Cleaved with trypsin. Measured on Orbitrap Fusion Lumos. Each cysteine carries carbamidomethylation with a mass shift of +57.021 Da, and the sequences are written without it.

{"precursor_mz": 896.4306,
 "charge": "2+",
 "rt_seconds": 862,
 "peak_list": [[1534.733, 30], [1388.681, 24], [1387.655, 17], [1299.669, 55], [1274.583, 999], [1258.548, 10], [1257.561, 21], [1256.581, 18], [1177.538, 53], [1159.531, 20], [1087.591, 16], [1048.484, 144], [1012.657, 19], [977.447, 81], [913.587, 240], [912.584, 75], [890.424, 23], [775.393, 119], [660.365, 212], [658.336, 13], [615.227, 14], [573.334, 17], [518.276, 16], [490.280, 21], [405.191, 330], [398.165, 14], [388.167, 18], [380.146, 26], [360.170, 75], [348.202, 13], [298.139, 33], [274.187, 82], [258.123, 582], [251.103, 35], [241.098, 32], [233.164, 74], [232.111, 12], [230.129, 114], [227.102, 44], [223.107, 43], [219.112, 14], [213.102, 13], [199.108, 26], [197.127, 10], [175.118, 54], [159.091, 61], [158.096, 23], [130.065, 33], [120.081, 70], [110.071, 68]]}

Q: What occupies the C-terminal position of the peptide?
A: It is arginine (R).

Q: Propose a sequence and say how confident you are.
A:
  WAFIPEASDDSGLEVR - firm

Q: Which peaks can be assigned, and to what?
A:
* 120.081 = F immonium
* 159.091 = W immonium
* 175.118 = y1
* 199.108 = int(PE-CO)
* 219.112 = int(AF)
* 227.102 = int(PE)
* 230.129 = a2
* 258.123 = b2
* 274.187 = y2
* 298.139 = int(PEA)
* 405.191 = b3
* 490.280 = a4
* 518.276 = b4
* 573.334 = y5
* 615.227 = int(PEASDD)
* 660.365 = y6
* 775.393 = y7
* 890.424 = y8
* 977.447 = y9
* 1048.484 = y10
* 1177.538 = y11
* 1256.581 = y12-H2O
* 1257.561 = y12-NH3
* 1274.583 = y12
* 1387.655 = y13
* 1534.733 = y14

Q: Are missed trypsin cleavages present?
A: Missed cleavages: none.

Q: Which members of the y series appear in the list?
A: y1, y2, y5, y6, y7, y8, y9, y10, y11, y12, y13 and y14.

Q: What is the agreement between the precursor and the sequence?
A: Compared with the calculated m/z (896.4310), the error amounts to -0.5 ppm.

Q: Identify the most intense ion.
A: For m/z 1274.583, the assignment is y12: the last 12 residues (PEASDDSGLEVR), charge 1+.